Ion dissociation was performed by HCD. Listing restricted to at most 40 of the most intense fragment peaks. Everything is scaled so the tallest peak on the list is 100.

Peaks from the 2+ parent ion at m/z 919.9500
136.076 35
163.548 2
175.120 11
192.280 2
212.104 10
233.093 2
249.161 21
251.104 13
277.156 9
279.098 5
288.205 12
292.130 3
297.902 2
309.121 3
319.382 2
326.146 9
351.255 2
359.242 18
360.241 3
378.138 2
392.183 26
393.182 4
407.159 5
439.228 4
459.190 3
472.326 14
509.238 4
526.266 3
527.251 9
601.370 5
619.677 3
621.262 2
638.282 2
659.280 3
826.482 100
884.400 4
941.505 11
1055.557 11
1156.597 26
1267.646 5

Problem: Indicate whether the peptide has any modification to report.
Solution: No modification to report.

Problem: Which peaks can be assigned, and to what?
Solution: y1 +R (175.120) | y2 +L (288.205) | y3 +A (359.242) | y4 +L (472.326) | y5 +E (601.370) | y7 +PQ (826.482) | y8 +D (941.505) | y9 +N (1055.557) | y10 +T (1156.597) | b2 +LY (277.156) | b3 +D (392.183) | a2 (249.161) | int. YD-CO (251.104) | int. YD (279.098) | int. YQ (292.130) | int. YQT (393.182) | int. DYQ (407.159) | Imm-Y (136.076)

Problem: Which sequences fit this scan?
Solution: LYDYQTNDPQELALR
How sure: secure, 99%
Other possibilities: none close

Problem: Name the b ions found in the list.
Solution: b2 and b3.

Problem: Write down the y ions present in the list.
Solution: y1, y2, y3, y4, y5, y7, y8, y9 and y10.